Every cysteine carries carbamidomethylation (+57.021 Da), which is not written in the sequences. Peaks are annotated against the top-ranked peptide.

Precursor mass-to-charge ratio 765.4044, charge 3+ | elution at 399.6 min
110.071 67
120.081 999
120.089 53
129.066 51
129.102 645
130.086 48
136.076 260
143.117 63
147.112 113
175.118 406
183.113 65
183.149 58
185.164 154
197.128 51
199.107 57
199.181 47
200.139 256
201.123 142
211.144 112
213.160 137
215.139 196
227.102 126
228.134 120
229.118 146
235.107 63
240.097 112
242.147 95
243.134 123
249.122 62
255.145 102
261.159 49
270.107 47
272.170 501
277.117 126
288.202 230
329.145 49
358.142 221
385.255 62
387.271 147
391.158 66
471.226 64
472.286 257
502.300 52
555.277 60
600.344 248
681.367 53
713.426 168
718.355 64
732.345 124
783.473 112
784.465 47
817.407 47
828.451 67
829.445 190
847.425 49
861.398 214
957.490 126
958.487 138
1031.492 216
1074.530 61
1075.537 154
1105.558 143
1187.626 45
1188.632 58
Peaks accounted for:
y1 175.118
y2 288.202
y3 387.271
y4 502.300
y6 732.345
y7 861.398
y9 1031.492
b2 213.160
a2 185.164
Peptide: VLPEMIPILEQGIEDDDVIR - strong
Chemical formula: C101H168N24O34S | Explained intensity: 18% | Bond coverage: 8 of 19 | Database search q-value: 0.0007 | Source protein: TOG domain-containing protein (TRIADDRAFT_58366, B3S1W8) | Neutral mass: 2293.191 Da | Order not shown by the fragments: V1-L2, P3-Q11, G12-I13
Probable second peptide in the scan: KLFEAEQLDLFEDIQSLPR, 3+, precursor 764.40. Ions: y2 272.170, y3 385.255, y4 472.286, y5 600.344, y6 713.426, y7 828.451, b10 1187.626

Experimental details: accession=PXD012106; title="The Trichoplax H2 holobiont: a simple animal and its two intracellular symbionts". The sample is from Trichoplax sp. H2. Sample conditions: material: whole animals. Enzymatic digestion was performed using trypsin. MS2 spectra: HCD, acquired on Q Exactive.